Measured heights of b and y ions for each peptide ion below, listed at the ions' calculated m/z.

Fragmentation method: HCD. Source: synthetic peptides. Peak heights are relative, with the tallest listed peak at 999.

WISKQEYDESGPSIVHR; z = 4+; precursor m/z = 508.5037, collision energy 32
156.593	40	y2++
175.119	370	y1
206.127	120	y3++
262.669	60	y4++
300.171	120	b2
306.185	20	y5++
312.178	519	y2
354.711	679	y6++
383.222	300	y7++
386.703	10	b6++
387.203	30	b3
411.246	999	y3
426.738	230	y8++
491.259	60	y9++
515.298	20	b4
524.330	340	y4
525.748	20	b8++
548.773	110	y10++
548.937	20	y14+++
577.948	100	y15+++
590.269	20	b9++
611.362	519	y5
615.643	60	y16+++
630.304	60	y11++
643.356	20	b5
694.826	40	y12++
708.415	300	y6
758.855	40	y13++
765.437	200	y7
772.399	40	b6
822.902	20	y14++
852.469	130	y8
866.418	30	y15++
981.511	30	y9
1050.489	20	b8
1096.538	10	y10

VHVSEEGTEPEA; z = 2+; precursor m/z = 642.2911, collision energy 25
219.098	30	y2
237.135	40	b2
316.150	999	y3
336.203	50	b3
420.198	10	b8++
423.235	10	b4
445.193	20	y4
484.720	20	b9++
533.246	30	b10++
552.278	30	b5
597.767	40	b11++
681.320	60	b6
732.305	20	y7
738.342	40	b7
839.389	80	b8
968.432	729	b9

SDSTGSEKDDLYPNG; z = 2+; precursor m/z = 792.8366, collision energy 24
190.082	50	y2
203.066	10	b2
287.135	999	y3
450.198	80	y4
664.242	20	b7
698.299	20	b13++
755.321	10	b14++
793.336	140	y7
1022.391	20	b10
1135.475	100	b11
1137.506	10	y10
1194.527	30	y11
1298.538	599	b12

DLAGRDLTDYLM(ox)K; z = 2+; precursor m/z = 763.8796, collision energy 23
294.148	666	y2
570.296	999	y4
706.366	999	y12++
957.464	999	b9
1233.611	333	b11

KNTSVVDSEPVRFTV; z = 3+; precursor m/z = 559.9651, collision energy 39
118.086	80	y1
219.134	40	y2
243.145	80	b2
344.193	50	b3
359.716	240	y6++
431.225	50	b4
522.303	150	y4
530.293	330	b5
621.372	180	y5
629.362	100	b6
718.425	999	y6
744.389	110	b7
831.421	30	b8
847.467	30	y7
934.499	50	y8
1049.526	40	y9

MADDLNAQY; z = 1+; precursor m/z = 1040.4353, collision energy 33
182.081	40	y1
203.085	300	b2
310.140	220	y2
318.112	330	b3
381.177	60	y3
433.139	999	b4
495.220	40	y4
546.223	290	b5
660.266	200	b6
731.303	460	b7
859.361	30	b8

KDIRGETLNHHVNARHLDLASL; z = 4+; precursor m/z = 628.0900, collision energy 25
110.071	24	immonium H
132.102	270	y1
219.134	494	y2
244.129	24	b2
290.171	24	y3
434.562	12	b11+++
467.585	24	b12+++
582.810	35	b10++
626.998	24	b16+++
651.339	35	b11++
664.693	47	b17+++
673.370	24	y12++
700.873	24	b12++
703.035	223	b18+++
740.730	364	b19+++
756.077	59	y20+++
764.409	999	b20+++
793.413	517	b14++
794.419	176	y21+++

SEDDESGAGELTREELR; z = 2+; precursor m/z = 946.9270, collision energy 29
175.119	200	y1
217.082	60	b2
288.203	470	y2
332.109	30	b3
417.246	80	y3
447.136	50	b4
546.288	40	y4
551.796	40	y9++
576.178	10	b5
587.315	40	y10++
615.826	60	y11++
659.341	330	y12++
723.863	999	y13++
781.376	879	y14++
791.269	10	b8
838.890	360	y15++
903.411	10	y16++
916.521	40	y7
1347.566	20	b13
1476.609	40	b14
1605.651	200	b15
1718.735	60	b16